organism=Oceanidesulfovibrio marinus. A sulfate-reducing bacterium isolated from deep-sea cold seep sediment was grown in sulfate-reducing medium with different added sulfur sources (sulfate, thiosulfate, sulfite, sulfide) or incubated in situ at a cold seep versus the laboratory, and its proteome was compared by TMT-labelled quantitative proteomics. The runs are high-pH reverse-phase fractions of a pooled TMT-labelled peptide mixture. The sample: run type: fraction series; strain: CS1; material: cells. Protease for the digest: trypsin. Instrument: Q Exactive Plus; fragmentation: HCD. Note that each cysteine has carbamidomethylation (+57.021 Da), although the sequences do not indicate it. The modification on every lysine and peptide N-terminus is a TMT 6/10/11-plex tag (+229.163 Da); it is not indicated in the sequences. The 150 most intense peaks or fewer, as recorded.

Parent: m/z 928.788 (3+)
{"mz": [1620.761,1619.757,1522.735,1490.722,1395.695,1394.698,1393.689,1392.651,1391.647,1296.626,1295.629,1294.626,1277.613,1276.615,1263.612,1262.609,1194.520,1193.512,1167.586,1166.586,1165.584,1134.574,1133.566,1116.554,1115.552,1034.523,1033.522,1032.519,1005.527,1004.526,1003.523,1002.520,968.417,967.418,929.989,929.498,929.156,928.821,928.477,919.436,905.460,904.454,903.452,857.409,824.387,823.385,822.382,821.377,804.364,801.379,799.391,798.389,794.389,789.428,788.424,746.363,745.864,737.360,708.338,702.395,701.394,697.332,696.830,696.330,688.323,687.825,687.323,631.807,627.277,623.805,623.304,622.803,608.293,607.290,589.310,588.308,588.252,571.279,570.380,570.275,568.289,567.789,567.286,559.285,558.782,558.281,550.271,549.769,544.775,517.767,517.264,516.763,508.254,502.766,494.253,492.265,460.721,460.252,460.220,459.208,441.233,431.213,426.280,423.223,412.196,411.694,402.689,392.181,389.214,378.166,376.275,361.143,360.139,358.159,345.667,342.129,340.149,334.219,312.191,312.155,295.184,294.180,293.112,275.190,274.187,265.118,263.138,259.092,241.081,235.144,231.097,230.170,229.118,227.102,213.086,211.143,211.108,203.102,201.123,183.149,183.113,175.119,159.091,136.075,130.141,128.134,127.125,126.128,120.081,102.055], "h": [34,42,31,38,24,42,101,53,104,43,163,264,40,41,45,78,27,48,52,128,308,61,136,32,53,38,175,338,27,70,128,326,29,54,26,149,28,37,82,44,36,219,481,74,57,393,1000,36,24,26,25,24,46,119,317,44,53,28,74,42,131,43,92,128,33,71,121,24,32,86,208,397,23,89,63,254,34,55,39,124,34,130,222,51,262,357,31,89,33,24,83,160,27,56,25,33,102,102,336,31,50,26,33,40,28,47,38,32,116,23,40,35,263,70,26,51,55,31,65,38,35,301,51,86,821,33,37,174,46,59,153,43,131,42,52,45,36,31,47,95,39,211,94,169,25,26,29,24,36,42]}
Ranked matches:
  FDDTNPLTEEVEYVDSIQADVR	almost certain, 99%
Theoretical neutral mass: 2783.3340 Da
Matched intensity: 69%
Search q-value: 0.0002
Taxon: Oceanidesulfovibrio marinus
Observed mass: 2783.342 Da
Order taken from the database: F1-D2
Assigned peaks:
* 102.06 = immonium E
* 120.08 = immonium F
* 126.13 = reporter ion
* 127.13 = reporter ion
* 128.13 = reporter ion
* 130.14 = reporter ion
* 136.08 = immonium Y
* 175.12 = y1
* 183.11 = internal SI-H2O
* 183.15 = internal PL-CO
* 201.12 = internal SI
* 203.10 = internal TE-CO
* 211.11 = internal EV-H2O
* 211.14 = internal PL
* 213.09 = internal TE-H2O
* 229.12 = internal EV
* 230.17 = cleaved tag
* 231.10 = internal TE
* 235.14 = internal YV-CO
* 241.08 = internal EE-H2O
* 259.09 = internal EE
* 263.14 = internal YV
* 265.12 = internal EY-CO
* 274.19 = y2
* 275.19 = y2 isotope
* 293.11 = internal EY
* 294.18 = internal PLT-H2O
* 295.18 = internal PLT-H2O isotope
* 312.19 = internal PLT
* 340.15 = internal EEV-H2O
* 342.13 = internal TEE-H2O
* 358.16 = internal EEV
* 360.14 = internal TEE
* 361.14 = internal TEE isotope
* 378.17 = internal YVD
* 389.21 = y3
* 392.18 = internal VEY
* 441.23 = internal PLTE
* 459.21 = internal TEEV
* 460.25 = y4
* 492.27 = b2
* 570.28 = internal PLTEE
* 571.28 = internal PLTEE isotope
* 588.31 = y5
* 589.31 = y5 isotope
* 607.29 = b3
* 608.29 = b3 isotope
* 701.39 = y6
* 702.40 = y6 isotope
* 708.34 = b4
* 788.42 = y7
* 789.43 = y7 isotope
* 794.39 = a5
* 804.36 = b5-H2O
* 822.38 = b5
* 823.39 = b5 isotope
* 824.39 = b5 2nd isotope
* 903.45 = y8
* 904.45 = y8 isotope
* 905.46 = y8 2nd isotope
* 919.44 = b6
* 1002.52 = y9
* 1003.52 = y9 isotope
* 1004.53 = a7
* 1005.53 = a7 isotope
* 1032.52 = b7
* 1033.52 = b7 isotope
* 1034.52 = b7 2nd isotope
* 1115.55 = b8-H2O
* 1116.55 = b8-H2O isotope
* 1133.57 = b8
* 1134.57 = b8 isotope
* 1165.58 = y10
* 1166.59 = y10 isotope
* 1167.59 = y10 2nd isotope
* 1262.61 = b9
* 1263.61 = b9 isotope
* 1276.62 = y11-H2O
* 1277.61 = y11-H2O isotope
* 1294.63 = y11
* 1295.63 = y11 isotope
* 1296.63 = y11 2nd isotope
* 1391.65 = b10
* 1392.65 = b10 isotope
* 1393.69 = y12
* 1394.70 = y12 isotope
* 1395.70 = y12 2nd isotope
* 1490.72 = b11
* 1522.74 = y13
* 1619.76 = b12
* 1620.76 = b12 isotope